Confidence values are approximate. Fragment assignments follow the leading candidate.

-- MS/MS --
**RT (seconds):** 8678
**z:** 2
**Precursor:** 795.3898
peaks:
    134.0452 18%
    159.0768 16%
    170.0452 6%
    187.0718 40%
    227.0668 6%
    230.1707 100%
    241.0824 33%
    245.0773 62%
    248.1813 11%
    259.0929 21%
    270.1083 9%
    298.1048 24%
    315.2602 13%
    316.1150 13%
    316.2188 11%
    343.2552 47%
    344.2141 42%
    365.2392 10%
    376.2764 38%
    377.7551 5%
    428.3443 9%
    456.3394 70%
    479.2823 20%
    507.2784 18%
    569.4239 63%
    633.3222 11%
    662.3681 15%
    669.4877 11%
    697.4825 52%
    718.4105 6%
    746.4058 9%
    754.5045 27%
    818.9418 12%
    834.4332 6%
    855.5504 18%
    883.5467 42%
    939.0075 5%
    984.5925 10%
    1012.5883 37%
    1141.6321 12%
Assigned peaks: y1 at 134.05; b1 at 343.26; b2 at 456.34; b3 at 569.42; b4 at 697.48; b5 at 754.50; b6 at 883.55; b7 at 1012.59; b8 at 1141.63; y2-H2O at 245.08; a1 at 315.26; a2 at 428.34; a4 at 669.49; a6 at 855.55; a7 at 984.59; GE-CO internal at 159.08; GE internal at 187.07; EE-H2O internal at 241.08; EE internal at 259.09; GEE-H2O internal at 298.10; GEE internal at 316.12; whole tag at 230.17
Ranked matches:
1) (+229.16)-LLLQGEEEGEED (high, 99%)
Mods: a TMT 6/10/11-plex tag on the N-terminus
Share of listed intensity explained: 76%
Bonds covered: 9 of 11
Source protein: Transcriptional activator protein Pur-alpha (PURA, Q00577)
Residues: 311-322
Taxon: Homo sapiens
Neutral mass: 1588.765 Da
Specificity: one end was not made by the enzyme
Residues whose order the peaks leave open: G9-E11

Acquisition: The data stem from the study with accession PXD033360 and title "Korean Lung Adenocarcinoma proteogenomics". Material from Homo sapiens was analysed. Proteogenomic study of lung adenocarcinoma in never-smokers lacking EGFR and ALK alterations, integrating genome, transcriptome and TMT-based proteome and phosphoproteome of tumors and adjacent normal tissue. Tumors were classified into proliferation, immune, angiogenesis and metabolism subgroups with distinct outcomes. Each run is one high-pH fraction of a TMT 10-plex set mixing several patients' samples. Conditions of this sample: material: lung tissue; clinical group: never-smoker lung adenocarcinoma without EGFR or ALK alteration; extract: tryptic peptides, high-pH reversed-phase fraction, global proteome; fraction: 12. The digesting enzyme was trypsin. Data were collected with HCD fragmentation on Q Exactive.